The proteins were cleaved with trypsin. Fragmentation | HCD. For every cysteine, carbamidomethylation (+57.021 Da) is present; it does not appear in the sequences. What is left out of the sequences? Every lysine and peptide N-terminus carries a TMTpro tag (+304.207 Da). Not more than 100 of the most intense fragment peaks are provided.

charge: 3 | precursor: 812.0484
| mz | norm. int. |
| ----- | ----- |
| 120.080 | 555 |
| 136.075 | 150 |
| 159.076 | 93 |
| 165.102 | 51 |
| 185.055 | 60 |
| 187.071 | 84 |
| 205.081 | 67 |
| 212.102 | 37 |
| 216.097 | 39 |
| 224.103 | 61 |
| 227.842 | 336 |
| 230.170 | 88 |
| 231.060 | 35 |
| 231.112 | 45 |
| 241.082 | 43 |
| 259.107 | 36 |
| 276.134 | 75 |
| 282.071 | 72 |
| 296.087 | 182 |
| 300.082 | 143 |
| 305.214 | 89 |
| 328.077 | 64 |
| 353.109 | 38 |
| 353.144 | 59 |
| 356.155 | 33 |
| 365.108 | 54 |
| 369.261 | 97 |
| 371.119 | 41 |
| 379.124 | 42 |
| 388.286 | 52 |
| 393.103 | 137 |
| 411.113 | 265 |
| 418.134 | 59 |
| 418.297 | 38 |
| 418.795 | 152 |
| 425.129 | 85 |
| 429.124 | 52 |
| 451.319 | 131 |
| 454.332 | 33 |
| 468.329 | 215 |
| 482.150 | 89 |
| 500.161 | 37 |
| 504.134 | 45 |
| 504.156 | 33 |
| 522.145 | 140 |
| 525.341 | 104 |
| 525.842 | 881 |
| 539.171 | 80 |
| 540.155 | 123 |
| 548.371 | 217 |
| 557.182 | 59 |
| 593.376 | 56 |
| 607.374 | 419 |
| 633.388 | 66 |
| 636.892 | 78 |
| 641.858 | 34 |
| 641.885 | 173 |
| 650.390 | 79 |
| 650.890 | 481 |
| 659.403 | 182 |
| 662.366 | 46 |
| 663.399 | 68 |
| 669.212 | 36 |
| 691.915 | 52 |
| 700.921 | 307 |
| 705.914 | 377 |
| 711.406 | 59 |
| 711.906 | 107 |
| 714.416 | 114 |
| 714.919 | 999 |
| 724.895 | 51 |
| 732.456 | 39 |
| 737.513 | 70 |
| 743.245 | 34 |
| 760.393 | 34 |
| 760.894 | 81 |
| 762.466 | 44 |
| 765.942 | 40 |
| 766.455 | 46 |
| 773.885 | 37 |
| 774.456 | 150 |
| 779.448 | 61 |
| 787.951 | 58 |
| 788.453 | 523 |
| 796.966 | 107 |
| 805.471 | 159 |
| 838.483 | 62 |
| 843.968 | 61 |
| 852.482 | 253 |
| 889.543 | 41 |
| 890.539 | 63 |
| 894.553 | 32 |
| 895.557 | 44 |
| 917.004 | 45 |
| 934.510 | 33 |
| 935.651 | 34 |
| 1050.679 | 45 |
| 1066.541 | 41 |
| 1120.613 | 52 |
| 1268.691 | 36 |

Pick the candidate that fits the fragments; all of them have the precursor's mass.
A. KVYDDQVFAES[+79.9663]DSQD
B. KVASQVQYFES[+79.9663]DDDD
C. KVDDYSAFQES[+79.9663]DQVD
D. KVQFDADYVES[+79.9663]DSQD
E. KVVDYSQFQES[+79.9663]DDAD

E
Matched b and y ion counts: 3 for A, 3 for B, 3 for C, 4 for D and 14 for E.

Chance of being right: 99%
Annotation: 120.080 = Imm-F, 136.075 = Imm-Y, 187.071 = y2-H2O, 205.081 = y2, 216.097 = int SQ, 231.060 = int DD, 276.134 = int QF, 305.214 = cleaved tag, 369.261 = b1++, 418.795 = b2++, 468.329 = b3++, 504.156 = y5-H3PO4, 525.842 = b4++, 607.374 = b5++, 641.885 = b6-H2O++, 650.890 = b6++, 705.914 = b7-H2O++, 714.919 = b7++, 737.513 = b1, 779.448 = b8-H2O++, 788.453 = b8++, 843.968 = b9-NH3++, 852.482 = b9++, 917.004 = b10++, 935.651 = b3, 1050.679 = b4, 1066.541 = b13-H3PO4++